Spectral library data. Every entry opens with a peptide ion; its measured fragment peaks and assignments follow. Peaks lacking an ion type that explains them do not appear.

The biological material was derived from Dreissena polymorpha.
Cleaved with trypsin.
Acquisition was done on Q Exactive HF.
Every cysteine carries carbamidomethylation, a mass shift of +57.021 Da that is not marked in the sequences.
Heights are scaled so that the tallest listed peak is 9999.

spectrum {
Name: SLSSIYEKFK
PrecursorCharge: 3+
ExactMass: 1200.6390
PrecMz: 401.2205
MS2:
  Peak: 827.466 / 572 y6+
  Peak: 714.382 / 2434 y5+
  Peak: 568.276 / 610 int. YEKF
  Peak: 551.323 / 698 y4+
  Peak: 533.311 / 293 y4-H2O+
  Peak: 422.273 / 584 y3+
  Peak: 414.240 / 257 y6++
  Peak: 405.216 / 337 int. EKF
  Peak: 294.180 / 820 y2+
  Peak: 293.114 / 332 int. YE
  Peak: 277.155 / 282 y2-NH3+
  Peak: 276.171 / 312 y2-H2O+
  Peak: 270.144 / 721 b3-H2O+
  Peak: 201.123 / 1002 b2+
  Peak: 175.071 / 746 int. SS
  Peak: 173.128 / 9999 a2+
  Peak: 147.112 / 545 y1+
  Peak: 147.076 / 1105 int. SS-CO
  Peak: 136.076 / 1438 imm(Y)
  Peak: 130.087 / 366 y1-NH3+
  Peak: 129.102 / 2712 y1-H2O+
  Peak: 120.081 / 591 imm(F)
  Peak: 102.056 / 417 imm(E)
  Peak: 86.097 / 6635 imm(L/I)
  Peak: 84.081 / 774 imm(K-NH3)
}
Probability: 0.99

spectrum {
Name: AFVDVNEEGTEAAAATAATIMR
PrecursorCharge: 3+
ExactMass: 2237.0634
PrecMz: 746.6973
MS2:
  Peak: 1047.557 / 973 y11+
  Peak: 976.523 / 3425 y10+
  Peak: 905.485 / 6801 y9+
  Peak: 834.445 / 9828 y8+
  Peak: 816.441 / 1263 y8-H2O+
  Peak: 763.411 / 9999 y7+
  Peak: 662.368 / 6137 y6+
  Peak: 591.328 / 6601 y5+
  Peak: 532.273 / 3535 b5+
  Peak: 520.291 / 3047 y4+
  Peak: 433.206 / 2649 b4+
  Peak: 318.181 / 1452 b3+
  Peak: 306.158 / 1113 y2+
  Peak: 244.092 / 1084 int. NE
  Peak: 219.113 / 8344 b2+
  Peak: 215.138 / 1201 int. TI
  Peak: 191.118 / 6718 a2+
  Peak: 187.143 / 1556 int. TI-CO
  Peak: 175.119 / 4494 y1+
  Peak: 173.093 / 776 int. AT
}
Probability: 0.99

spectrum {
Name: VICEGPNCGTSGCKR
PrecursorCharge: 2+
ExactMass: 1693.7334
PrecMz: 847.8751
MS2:
  Peak: 1482.586 / 4433 y13+
  Peak: 1322.554 / 3618 y12+
  Peak: 1193.518 / 9999 y11+
  Peak: 1136.501 / 6049 y10+
  Peak: 925.397 / 2824 y8+
  Peak: 765.367 / 4555 y7+
  Peak: 741.800 / 2641 y13++
  Peak: 733.285 / 2744 y13-NH3++
  Peak: 708.348 / 1122 y6+
  Peak: 607.297 / 1299 y5+
  Peak: 597.260 / 2561 y11++
  Peak: 568.754 / 2390 y10++
  Peak: 520.267 / 842 y4+
  Peak: 373.192 / 2446 b3+
  Peak: 347.102 / 2951 int. CEG
  Peak: 290.081 / 2949 int. CE
  Peak: 262.086 / 969 int. CE-CO
  Peak: 213.160 / 2888 b2+
  Peak: 185.165 / 7817 a2+
  Peak: 175.119 / 4558 y1+
  Peak: 133.043 / 5790 imm(C(cam))
}
Probability: 0.99

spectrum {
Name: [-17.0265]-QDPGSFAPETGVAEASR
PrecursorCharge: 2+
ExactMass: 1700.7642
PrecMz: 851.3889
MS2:
  Peak: 1234.600 / 489 y12+
  Peak: 1087.538 / 3227 y11+
  Peak: 1016.500 / 9999 y10+
  Peak: 790.399 / 478 y8+
  Peak: 597.229 / 1948 b6-H2O+
  Peak: 533.264 / 453 y5+
  Peak: 468.174 / 539 b5+
  Peak: 460.222 / 334 y9++
  Peak: 450.163 / 2663 b5-H2O+
  Peak: 381.137 / 1181 b4+
  Peak: 333.189 / 343 y3+
  Peak: 324.114 / 462 b3+
  Peak: 242.112 / 579 int. PGS
  Peak: 227.103 / 371 int. PE
  Peak: 224.103 / 1846 int. PGS-H2O
  Peak: 175.118 / 903 y1+
  Peak: 155.081 / 315 int. PG
  Peak: 120.081 / 1010 imm(F)
}
Probability: 0.99